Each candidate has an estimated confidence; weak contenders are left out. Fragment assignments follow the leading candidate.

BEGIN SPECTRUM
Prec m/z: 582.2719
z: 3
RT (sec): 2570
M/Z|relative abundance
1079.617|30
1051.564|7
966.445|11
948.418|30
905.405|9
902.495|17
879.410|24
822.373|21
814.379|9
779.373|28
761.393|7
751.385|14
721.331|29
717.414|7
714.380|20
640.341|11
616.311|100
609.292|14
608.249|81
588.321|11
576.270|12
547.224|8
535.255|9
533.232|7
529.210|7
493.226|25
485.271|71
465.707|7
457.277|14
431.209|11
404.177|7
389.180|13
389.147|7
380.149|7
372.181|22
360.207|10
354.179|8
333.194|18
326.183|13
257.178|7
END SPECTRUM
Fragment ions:
333.194: y2
354.179: b4-18
372.181: b4
389.147: int(IDC[+57.0215])
457.277: a5
485.271: b5
493.226: y3
576.270: precursor-18^3
608.249: y4
616.311: b6
721.331: y5
751.385: a7
779.373: b7
822.373: y6
879.410: y7
905.405: b9-18
948.418: y8-18
966.445: y8
Top hit: KGADIMYSGTIDC[+57.0215]WK (confidence 99%)
Modifications: carbamidomethylation on C13; Molecular formula: C76H117N19O24S2; Theoretical neutral mass: 1743.7960 Da; Bonds covered: 10 of 14; Residues whose order the peaks leave open: K1-D4, W14-K15

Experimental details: Protein digestion was performed with trypsin. Instrument for these spectra: timsTOF Pro.